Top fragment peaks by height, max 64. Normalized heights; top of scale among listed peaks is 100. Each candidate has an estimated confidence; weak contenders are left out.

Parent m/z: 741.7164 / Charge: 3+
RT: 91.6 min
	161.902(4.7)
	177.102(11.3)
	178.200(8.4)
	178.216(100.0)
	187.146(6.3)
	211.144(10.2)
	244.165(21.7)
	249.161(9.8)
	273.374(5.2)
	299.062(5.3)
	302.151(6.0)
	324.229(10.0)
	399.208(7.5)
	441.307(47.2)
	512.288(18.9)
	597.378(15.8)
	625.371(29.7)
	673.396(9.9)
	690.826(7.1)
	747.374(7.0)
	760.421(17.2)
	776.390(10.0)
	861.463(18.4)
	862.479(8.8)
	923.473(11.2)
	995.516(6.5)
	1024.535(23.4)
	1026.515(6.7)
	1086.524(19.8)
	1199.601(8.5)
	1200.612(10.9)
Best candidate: GFTDK(gg)LFYIYTSGTTGLPK
How sure: probable
Molecular formula: C104H155N23O31
Precursor mass error: +0.6 ppm
Intensity explained: 36%
Bonds covered: 8 of 18
Organism: Homo sapiens
Residues whose order the peaks leave open: G1-L6, G13-L17, P18-K19
Peak annotations:
ion	m/z
y10	1024.535
y2	244.165
b8	1086.524
y9	861.463
y8	760.421
a2	177.102
b7	923.473
b9 13C	1200.612
b6	776.390
y7	673.396
y5-H2O++	249.161
b9	1199.601

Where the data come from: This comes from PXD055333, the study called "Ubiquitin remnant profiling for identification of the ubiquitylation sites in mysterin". Species sampled: Homo sapiens. The digestion used trypsin. Data were collected with HCD fragmentation on Orbitrap Fusion Lumos.